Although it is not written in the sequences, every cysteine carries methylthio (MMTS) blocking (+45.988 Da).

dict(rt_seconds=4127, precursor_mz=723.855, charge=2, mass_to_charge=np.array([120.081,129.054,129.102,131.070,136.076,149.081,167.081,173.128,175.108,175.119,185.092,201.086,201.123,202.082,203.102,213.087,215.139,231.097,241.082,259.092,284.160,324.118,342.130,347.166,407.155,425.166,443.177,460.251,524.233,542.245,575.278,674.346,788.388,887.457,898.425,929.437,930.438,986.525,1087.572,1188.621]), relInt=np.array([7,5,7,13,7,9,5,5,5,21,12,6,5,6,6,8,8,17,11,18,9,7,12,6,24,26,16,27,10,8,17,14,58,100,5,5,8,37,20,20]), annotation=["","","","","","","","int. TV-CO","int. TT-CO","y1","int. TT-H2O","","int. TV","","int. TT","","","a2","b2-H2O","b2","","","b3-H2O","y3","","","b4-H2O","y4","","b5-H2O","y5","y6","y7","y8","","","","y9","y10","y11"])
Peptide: EETTVVNVDLGDR
ID confidence: 99%
Next best: -
Mods: none
Chemical formula: C59H99N17O25
Bond coverage: 10 of 12
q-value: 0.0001
Source protein: 3-dehydroquinate synthase (AXG93_4324s1570, A0A176W020)
Measured neutral mass: 1445.695 Da
Order not shown by the fragments: G11-D12

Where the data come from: Taxonomy: Marchantia polymorpha. Cleaved with trypsin. Mass spectrometer Orbitrap Exploris 480, fragmentation HCD.